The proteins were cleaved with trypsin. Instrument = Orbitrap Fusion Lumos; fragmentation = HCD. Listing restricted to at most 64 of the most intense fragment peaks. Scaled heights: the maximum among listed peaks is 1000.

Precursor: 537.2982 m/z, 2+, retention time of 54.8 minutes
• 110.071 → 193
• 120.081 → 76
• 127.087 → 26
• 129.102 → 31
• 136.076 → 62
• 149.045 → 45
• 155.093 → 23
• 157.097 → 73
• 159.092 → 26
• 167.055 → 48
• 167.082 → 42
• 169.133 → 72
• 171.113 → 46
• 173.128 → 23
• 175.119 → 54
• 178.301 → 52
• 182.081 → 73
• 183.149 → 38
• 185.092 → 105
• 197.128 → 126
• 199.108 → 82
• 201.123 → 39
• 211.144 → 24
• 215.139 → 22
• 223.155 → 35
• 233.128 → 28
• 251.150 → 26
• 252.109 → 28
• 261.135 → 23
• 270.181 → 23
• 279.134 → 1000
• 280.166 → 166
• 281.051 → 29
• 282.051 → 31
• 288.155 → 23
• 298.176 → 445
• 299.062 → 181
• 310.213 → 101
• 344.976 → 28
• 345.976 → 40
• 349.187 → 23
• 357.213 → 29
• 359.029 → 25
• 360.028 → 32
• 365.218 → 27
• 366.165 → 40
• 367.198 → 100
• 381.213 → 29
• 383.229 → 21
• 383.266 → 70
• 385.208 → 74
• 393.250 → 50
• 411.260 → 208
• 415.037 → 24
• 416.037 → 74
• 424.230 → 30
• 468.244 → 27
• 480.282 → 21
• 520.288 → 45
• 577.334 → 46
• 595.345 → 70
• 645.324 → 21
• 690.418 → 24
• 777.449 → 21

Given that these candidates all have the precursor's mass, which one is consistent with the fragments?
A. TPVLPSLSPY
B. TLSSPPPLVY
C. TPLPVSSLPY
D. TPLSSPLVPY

TPVLPSLSPY, candidate A. b and y ions matched in the spectrum: 7 for A, 2 for B, 4 for C and 3 for D.

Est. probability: 99%
Annotated peaks: 182.08 is y1, 279.13 is y2, 366.17 is y3, 199.11 is b2, 298.18 is b3, 411.26 is b4, 595.35 is b6, 645.32 is y6-H2O, 280.17 is b3-H2O, 393.25 is b4-H2O, 577.33 is b6-H2O, 690.42 is b7-H2O, 777.45 is b8-H2O, 171.11 is a2, 270.18 is a3, 383.27 is a4, 157.10 is int. PS-CO, 167.08 is int. PS-H2O, 169.13 is int. PV-CO, 173.13 is int. SL-CO, 183.15 is int. LP-CO, 185.09 is int. PS, 197.13 is int. PV, 201.12 is int. SL, 211.14 is int. LP, 288.16 is int. SLS, 310.21 is int. PVL, 385.21 is int. PSLS, 136.08 is imm. Y